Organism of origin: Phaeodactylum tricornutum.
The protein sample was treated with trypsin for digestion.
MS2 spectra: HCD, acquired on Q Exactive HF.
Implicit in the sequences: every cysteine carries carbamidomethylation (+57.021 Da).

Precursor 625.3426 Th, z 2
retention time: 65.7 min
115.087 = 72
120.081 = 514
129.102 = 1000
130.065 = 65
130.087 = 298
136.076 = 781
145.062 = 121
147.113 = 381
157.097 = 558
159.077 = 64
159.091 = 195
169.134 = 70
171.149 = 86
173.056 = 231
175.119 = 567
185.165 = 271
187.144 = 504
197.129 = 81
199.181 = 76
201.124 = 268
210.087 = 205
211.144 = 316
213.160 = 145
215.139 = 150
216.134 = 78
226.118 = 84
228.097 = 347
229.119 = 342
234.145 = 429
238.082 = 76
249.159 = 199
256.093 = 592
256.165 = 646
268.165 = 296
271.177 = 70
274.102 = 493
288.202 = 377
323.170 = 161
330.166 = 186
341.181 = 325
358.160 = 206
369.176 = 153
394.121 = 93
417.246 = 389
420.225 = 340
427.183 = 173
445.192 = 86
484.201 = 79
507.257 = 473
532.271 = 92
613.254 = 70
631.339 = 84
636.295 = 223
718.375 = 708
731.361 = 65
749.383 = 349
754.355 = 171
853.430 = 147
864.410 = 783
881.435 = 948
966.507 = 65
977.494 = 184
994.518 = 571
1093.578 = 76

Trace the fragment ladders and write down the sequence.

A precursor at m/z 625.3426 with charge 2+ means a neutral mass of 1248.671 Da.

y series from the C-terminal end, starting value H2O + H+ (19.018):
y1 175.119: +156.101 = R
y2 288.202: +113.083 = L/I
y3 417.246: +129.044 = E
y4 532.271: +115.025 = D
y5 631.339: +99.068 = V
y6 718.375: +87.036 = S
y7 881.435: +163.060 = Y
y8 994.518: +113.083 = L/I
y9 1093.578: +99.060 = V
Subtracting the last y ion from MH+: 156.10 = perhaps R, or G + V (order unknown)

Reading the b ions from the N-terminus, with a proton (1.007) as the start:
b? 157.097: +156.090 = perhaps R, or G + V (order unknown)
b? 256.165: +99.068 = V

Sequence with mass gaps: <gap 156.090>VLYSVDELR. Leu and Ile weigh the same, so both are written L.

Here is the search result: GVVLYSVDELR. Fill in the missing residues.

- GV: calculated 156.090, observed 156.090
Calculated mass 1248.671 Da; observed 1248.671 Da.

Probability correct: 99%
Identified fragments: a2+ 129.102; immonium Y 136.076; b2+ 157.097; y1+ 175.119; int(VL-CO) 185.165; int(VL) 213.160; b3+ 256.165; y2-NH3+ 271.177; y2+ 288.202; int(DEL) 358.160; y3+ 417.246; y4+ 532.271; y5+ 631.339; y6+ 718.375; y7-NH3+ 864.410; y7+ 881.435; y8-NH3+ 977.494; y8+ 994.518; y9+ 1093.578